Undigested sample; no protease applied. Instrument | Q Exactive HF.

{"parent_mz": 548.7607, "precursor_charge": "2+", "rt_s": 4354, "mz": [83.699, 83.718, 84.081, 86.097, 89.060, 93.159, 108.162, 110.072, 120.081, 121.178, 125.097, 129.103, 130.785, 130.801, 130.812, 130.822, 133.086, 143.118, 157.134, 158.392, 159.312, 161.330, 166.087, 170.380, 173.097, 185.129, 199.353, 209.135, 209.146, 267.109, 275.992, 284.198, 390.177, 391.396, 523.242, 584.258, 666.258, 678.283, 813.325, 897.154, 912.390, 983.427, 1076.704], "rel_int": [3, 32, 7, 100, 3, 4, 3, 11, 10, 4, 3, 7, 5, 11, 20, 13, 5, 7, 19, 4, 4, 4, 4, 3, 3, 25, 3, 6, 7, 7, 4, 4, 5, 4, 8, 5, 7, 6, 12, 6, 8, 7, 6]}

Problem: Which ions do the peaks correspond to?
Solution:
166.087  y1 +F
390.177  y3 +HS
666.258  y5 +M(+15.99)E
813.325  y6 +F
912.390  y7 +V
983.427  y8 +A
185.129  b2 +IA
284.198  b3 +V
157.134  a2
267.109  int. EH
86.097  immonium L/I
110.072  immonium H
120.081  immonium F

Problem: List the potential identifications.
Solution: IAVFM(+15.99)EHSF [near certain, 99%]

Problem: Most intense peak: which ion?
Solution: For m/z 86.097, the assignment is immonium L/I: the immonium ion of leucine or isoleucine.

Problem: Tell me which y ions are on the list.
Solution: y1, y3, y5, y6, y7 and y8.

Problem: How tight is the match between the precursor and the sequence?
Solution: The error is +0.8 ppm, given a calculated m/z of 548.7602.

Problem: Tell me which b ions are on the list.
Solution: b2 and b3.